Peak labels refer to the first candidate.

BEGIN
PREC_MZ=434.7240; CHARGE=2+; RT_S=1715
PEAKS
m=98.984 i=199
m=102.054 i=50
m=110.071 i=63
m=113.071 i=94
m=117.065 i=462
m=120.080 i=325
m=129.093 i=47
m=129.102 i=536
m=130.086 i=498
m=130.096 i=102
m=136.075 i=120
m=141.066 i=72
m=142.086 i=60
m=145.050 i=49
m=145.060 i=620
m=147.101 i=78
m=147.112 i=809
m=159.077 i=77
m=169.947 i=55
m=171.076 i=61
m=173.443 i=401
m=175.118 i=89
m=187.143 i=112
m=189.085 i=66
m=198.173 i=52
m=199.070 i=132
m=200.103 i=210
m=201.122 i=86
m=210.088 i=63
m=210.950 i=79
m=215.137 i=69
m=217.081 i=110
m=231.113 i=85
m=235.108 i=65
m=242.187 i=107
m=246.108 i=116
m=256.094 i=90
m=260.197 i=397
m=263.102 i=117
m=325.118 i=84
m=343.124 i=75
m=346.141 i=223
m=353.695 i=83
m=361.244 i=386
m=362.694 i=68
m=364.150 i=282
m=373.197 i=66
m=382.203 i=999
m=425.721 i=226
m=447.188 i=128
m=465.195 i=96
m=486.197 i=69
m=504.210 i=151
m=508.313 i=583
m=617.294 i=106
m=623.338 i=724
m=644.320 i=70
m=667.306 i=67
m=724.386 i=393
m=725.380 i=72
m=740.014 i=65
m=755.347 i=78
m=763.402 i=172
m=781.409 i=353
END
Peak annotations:
147.112  y1
361.244  y3
508.313  y4
623.338  y5
781.409  y7
189.085  b2
246.108  b3
129.102  y1-H2O
130.086  y1-NH3
763.402  y7-H2O
382.203  y7-H2O^2
171.076  b2-H2O
343.124  b4-H2O
425.721  precursor-H2O^2
141.066  int(TG-H2O)
159.077  int(TG)
187.143  int(LT-CO)
215.137  int(LT)
235.108  int(DF-CO)
263.102  int(DF)
120.080  imm(F)
Candidates:
1. STGDFLTK (prob. 90%)
2. STGDFTLK (prob. 5%)
The peaks leave doubt about the order of one residue pair.
Modifications: none
Elemental formula: C38H61N9O14
Precursor error: -0.4 ppm
Bond coverage: 6 of 7
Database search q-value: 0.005
From protein: Vacuolar protein sorting-associated protein 4 (VPS4, P52917)
Protein positions: 2-9
Organism: Saccharomyces cerevisiae
Observed mass: 867.433 Da
Order taken from the database: L6-T7

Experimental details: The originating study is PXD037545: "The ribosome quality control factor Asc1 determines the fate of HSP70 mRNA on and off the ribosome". Taxonomy: Saccharomyces cerevisiae. The digest was prepared with trypsin. Measured on Orbitrap Fusion.